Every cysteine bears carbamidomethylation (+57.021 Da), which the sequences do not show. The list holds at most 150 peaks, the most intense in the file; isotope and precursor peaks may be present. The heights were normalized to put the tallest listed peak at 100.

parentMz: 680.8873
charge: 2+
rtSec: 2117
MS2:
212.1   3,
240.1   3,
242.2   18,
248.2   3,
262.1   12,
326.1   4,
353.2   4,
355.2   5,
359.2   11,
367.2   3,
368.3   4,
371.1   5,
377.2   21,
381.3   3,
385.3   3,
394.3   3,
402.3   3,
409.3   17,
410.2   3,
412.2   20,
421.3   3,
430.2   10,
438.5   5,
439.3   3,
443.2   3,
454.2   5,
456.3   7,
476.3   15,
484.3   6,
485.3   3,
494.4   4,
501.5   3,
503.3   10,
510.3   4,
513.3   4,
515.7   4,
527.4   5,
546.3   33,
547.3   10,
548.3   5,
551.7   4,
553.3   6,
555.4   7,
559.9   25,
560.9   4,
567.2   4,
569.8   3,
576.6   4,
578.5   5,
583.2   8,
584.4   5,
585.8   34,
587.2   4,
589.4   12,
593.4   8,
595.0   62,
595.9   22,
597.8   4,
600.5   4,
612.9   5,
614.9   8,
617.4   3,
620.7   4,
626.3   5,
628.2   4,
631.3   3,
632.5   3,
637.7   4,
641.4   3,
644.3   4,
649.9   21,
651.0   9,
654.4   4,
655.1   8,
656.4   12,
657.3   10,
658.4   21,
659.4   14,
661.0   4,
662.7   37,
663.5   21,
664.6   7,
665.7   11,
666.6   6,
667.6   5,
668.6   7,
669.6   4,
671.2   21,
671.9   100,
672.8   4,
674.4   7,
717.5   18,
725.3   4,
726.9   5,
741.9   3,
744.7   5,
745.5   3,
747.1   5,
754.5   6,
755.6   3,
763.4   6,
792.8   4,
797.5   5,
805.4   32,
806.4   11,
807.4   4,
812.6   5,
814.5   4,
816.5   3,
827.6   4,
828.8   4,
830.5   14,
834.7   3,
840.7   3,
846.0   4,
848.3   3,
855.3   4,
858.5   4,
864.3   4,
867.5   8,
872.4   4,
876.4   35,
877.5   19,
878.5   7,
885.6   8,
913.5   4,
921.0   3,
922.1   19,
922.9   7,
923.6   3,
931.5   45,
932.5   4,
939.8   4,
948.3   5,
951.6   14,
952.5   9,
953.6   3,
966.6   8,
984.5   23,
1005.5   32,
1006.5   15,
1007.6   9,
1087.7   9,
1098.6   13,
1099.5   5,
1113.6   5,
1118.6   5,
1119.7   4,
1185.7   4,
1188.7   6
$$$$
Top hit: TATGVTLQLVETK [99%]
Formula: C59H105N15O21 | Calculated monoisotopic mass: 1359.7609 Da | Error: -0.7 ppm | Share of listed intensity explained: 33% | Cleavages seen: 9 of 12 | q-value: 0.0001 | Protein: RESC1/2 CYTH-like domain-containing protein (28H13.250, Q586X1) | Position in protein: 411-423 | Protein's organism: Trypanosoma brucei | Observed mass: 1359.760 Da
Interpreted peaks: 671.9 [prec-H2O^2] | 595.0 [y11^2] | 931.5 [y8] | 585.8 [y11-H2O^2] | 984.5 [b10] | 377.2 [y3] | 412.2 [b5-H2O] | 717.5 [y6] | 476.3 [y4] | 830.5 [y7] | 589.4 [y5] | 359.2 [y3-H2O or y6^2] | 503.3 [a6] | 430.2 [b5] | 1087.7 [y10] | 867.5 [b9-H2O] | 966.6 [b10-H2O] | 885.6 [b9] | 1188.7 [y11] | 1113.6 [b11] | 626.3 [b7-H2O] | 913.5 [y8-H2O] | 932.5 [y8+i] | 513.3 [b6-H2O] | 644.3 [b7] | 248.2 [y2]

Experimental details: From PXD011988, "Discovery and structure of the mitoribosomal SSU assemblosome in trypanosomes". Species sampled: Trypanosoma brucei brucei TREU927. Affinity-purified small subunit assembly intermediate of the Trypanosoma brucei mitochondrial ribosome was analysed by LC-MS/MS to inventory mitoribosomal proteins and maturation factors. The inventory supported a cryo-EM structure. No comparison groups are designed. The sample: strain: TREU927; material: affinity-purified mitoribosomal small subunit assembly intermediate. Digestion was done with trypsin. Instrument used: LTQ Orbitrap Elite. Fragment tolerance: 0.5 m/z.